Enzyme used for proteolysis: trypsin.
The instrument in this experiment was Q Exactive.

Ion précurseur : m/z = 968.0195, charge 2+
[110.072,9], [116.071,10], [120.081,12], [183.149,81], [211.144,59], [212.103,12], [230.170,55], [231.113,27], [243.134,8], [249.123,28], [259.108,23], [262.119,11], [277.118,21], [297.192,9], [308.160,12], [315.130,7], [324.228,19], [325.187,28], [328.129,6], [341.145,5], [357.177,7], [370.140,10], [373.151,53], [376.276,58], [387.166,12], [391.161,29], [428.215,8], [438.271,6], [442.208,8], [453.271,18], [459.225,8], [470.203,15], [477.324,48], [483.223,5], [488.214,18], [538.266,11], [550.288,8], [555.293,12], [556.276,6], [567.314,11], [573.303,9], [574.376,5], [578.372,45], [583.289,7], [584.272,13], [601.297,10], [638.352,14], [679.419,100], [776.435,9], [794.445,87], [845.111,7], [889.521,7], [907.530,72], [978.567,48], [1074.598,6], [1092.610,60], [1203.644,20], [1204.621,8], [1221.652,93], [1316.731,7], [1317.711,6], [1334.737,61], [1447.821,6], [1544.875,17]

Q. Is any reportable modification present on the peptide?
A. Modified: yes (a TMT 6/10/11-plex tag on K15).

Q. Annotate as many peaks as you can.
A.
| m/z | ion |
|---|---|
| 376.276 | y1 +K[+229.1629] |
| 477.324 | y2 +T |
| 578.372 | y3 +T |
| 679.419 | y4 +T |
| 794.445 | y5 +D |
| 907.530 | y6 +L |
| 978.567 | y7 +A |
| 1092.610 | y8 +N |
| 1221.652 | y9 +E |
| 1334.737 | y10 +I |
| 1447.821 | y11 +I |
| 1544.875 | y12 +P |
| 277.118 | b2 +EF |
| 391.161 | b3 +N |
| 488.214 | b4 +P |
| 601.297 | b5 +I |
| 776.435 | y5-H2O |
| 889.521 | y6-H2O |
| 1074.598 | y8-H2O |
| 1203.644 | y9-H2O |
| 1204.621 | y9-NH3 |
| 1316.731 | y10-H2O |
| 1317.711 | y10-NH3 |
| 259.108 | b2-H2O |
| 373.151 | b3-H2O |
| 470.203 | b4-H2O |
| 583.289 | b5-H2O |
| 584.272 | b5-NH3 |
| 249.123 | a2 |
| 573.303 | a5 |
| 183.149 | internal-PI-CO |
| 211.144 | internal-PI |
| 212.103 | internal-NP |
| 243.134 | internal-IE |
| 262.119 | internal-FN |
| 315.130 | internal-ENA |
| 324.228 | internal-PII |
| 325.187 | internal-NPI |
| 357.177 | internal-IEN |
| 428.215 | internal-IENA |
| 438.271 | internal-NPII |
| 453.271 | internal-PIIE |
| 567.314 | internal-PIIEN |
| 638.352 | internal-PIIENA |
| 120.081 | F immonium |
| 230.170 | cleaved tag |

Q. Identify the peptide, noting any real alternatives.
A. {"EFNPIIENALDTTTK[+229.1629]": 0.99}

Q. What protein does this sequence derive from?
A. ribonucleoside-diphosphate reductase (nrdF, A0A6J9VCD0), residues 278 to 292 (shared; other genes: 4).

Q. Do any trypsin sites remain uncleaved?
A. Missed sites: 0.

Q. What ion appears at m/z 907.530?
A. m/z 907.530 is identified as y6, representing the last 6 residues (LDTTTK), charge 1+.

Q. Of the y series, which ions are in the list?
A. y1, y2, y3, y4, y5, y6, y7, y8, y9, y10, y11 and y12.